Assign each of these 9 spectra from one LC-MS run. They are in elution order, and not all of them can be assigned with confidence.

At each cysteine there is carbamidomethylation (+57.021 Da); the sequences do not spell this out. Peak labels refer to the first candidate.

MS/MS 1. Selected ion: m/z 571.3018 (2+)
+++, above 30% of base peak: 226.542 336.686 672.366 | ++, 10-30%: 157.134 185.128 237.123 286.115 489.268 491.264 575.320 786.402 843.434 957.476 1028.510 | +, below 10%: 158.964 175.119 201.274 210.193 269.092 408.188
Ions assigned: nothing assigned
Candidate: none found

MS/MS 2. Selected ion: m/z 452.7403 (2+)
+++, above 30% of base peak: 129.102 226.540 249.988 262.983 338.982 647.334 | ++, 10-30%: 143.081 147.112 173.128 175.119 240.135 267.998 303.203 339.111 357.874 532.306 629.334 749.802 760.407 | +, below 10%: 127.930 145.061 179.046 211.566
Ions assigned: nothing assigned
Candidate: unknown

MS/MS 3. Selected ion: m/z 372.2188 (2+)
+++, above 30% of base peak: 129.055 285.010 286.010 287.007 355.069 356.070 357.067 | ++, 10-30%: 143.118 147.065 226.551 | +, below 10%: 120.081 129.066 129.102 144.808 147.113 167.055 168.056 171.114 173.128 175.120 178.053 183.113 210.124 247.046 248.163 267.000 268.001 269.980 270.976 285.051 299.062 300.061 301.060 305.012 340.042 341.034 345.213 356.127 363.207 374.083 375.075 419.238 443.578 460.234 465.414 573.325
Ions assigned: nothing assigned
Candidate: no reliable match

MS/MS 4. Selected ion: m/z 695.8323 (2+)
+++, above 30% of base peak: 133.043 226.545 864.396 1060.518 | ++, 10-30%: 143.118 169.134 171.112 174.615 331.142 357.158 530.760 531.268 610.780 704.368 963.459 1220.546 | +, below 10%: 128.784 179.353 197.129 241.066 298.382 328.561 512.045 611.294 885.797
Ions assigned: 133.043 -> imm. C(cam), 143.118 -> a2, 169.134 -> internal-PV-CO, 171.112 -> b2, 197.129 -> internal-PV, 331.142 -> b3, 357.158 -> internal-VCP, 530.760 -> y9++, 610.780 -> y10++, 704.368 -> y6, 864.396 -> y7, 963.459 -> y8, 1060.518 -> y9, 1220.546 -> y10
Candidate: AVCPVCSTNLNR (prob. 90%)
Molecular formula: C55H95N19O19S2
Calculated monoisotopic mass: 1389.6493 Da
Matched intensity: 71%

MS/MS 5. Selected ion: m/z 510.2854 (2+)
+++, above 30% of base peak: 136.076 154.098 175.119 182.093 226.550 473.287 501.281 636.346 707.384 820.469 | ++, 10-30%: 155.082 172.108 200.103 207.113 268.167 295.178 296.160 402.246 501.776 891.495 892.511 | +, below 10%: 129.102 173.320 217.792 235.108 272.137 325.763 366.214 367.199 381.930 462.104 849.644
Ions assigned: 136.076 -> imm. Y, 172.108 -> a2, 175.119 -> y1, 182.093 -> b2-H2O, 200.103 -> b2, 207.113 -> internal-AY-CO, 235.108 -> internal-AY, 272.137 -> y2-NH3, 295.178 -> b3-H2O, 296.160 -> b3-NH3, 366.214 -> b4-H2O, 367.199 -> b4-NH3, 402.246 -> y3, 473.287 -> y4, 501.281 -> precursor-H2O++, 501.776 -> precursor-NH3++, 636.346 -> y5, 707.384 -> y6, 820.469 -> y7
Candidate: QAIAYALNR (prob. 99%)
Molecular formula: C45H74N14O13
Calculated monoisotopic mass: 1018.5560 Da
Matched intensity: 72%

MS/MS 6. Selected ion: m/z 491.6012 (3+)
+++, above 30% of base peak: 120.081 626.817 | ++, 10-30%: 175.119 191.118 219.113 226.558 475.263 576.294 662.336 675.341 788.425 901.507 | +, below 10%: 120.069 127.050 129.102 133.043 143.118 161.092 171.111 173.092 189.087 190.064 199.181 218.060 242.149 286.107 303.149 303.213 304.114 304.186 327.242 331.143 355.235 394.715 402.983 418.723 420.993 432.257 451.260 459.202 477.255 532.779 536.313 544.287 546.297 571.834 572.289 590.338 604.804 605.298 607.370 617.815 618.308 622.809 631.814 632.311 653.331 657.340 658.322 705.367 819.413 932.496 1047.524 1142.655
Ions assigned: 133.043 -> imm. C(cam), 143.118 -> a2, 171.111 -> b2, 175.119 -> y1, 303.149 -> a3, 331.143 -> b3, 394.715 -> y8++, 451.260 -> y9++, 459.202 -> b4, 544.287 -> a5, 571.834 -> y11++, 572.289 -> b5, 788.425 -> y8, 901.507 -> y9, 1142.655 -> y11
Candidate: AVCQLLVDAGASLR (prob. 90%)
Molecular formula: C62H109N19O20S
Calculated monoisotopic mass: 1471.7817 Da
Matched intensity: 18%

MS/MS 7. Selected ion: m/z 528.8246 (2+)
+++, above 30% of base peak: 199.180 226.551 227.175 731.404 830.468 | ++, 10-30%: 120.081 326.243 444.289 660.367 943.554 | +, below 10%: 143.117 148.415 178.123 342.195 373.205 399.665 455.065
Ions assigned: 199.180 -> a2, 227.175 -> b2, 326.243 -> b3, 444.289 -> y4, 660.367 -> y6, 731.404 -> y7, 830.468 -> y8, 943.554 -> y9
Candidate: ILVATDLVGR (prob. 95%)
Molecular formula: C47H85N13O14
Calculated monoisotopic mass: 1055.6339 Da
Matched intensity: 66%

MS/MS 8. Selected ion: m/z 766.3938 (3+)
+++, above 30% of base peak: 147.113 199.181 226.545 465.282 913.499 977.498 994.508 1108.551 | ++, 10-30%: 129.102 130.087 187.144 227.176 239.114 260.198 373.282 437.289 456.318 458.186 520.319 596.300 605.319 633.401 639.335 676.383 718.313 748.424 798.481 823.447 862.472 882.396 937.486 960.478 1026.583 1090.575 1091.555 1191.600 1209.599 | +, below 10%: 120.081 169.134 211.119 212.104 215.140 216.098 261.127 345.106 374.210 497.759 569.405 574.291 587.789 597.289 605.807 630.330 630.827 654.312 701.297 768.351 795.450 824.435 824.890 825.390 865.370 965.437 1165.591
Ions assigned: 129.102 -> y1-H2O, 130.087 -> y1-NH3, 147.113 -> y1, 260.198 -> y2, 748.424 -> y7, 862.472 -> y8, 960.478 -> y9-NH3, 977.498 -> y9, 1090.575 -> y10
Candidate: NGILASPQSAPGNLDNSKSGEIK (prob. 80%)
Probable co-eluting peptide: IITHPNFNGNTLDNDIM(ox)LIK (3+), giving 227.176 -> b2, 373.282 -> y3, 465.282 -> b4, 520.319 -> y4, 633.401 -> y5, 676.383 -> b6, 823.447 -> b7, 937.486 -> b8, 994.508 -> b9, 1108.551 -> b10, 1209.599 -> b11

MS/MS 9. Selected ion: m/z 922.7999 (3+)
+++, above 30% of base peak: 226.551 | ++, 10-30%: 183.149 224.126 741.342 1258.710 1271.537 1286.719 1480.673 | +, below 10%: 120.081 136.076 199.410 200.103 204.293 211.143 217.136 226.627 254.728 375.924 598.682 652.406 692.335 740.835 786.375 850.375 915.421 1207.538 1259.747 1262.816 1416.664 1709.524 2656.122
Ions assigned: nothing assigned
Candidate: not identified

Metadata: Proteins recovered from the wall material of a royal tomb were analysed by metaproteomics, without prior assumptions, to identify proteins and their taxonomic origins and so reconstruct the materials used in consecration rituals. One wall sample was prepared with short or long SDS-PAGE migration, with or without cysteine-modifying reagents. Sample details: material: tomb wall material. For digestion, trypsin was used. Mass spectrometer Orbitrap Exploris 480, fragmentation HCD.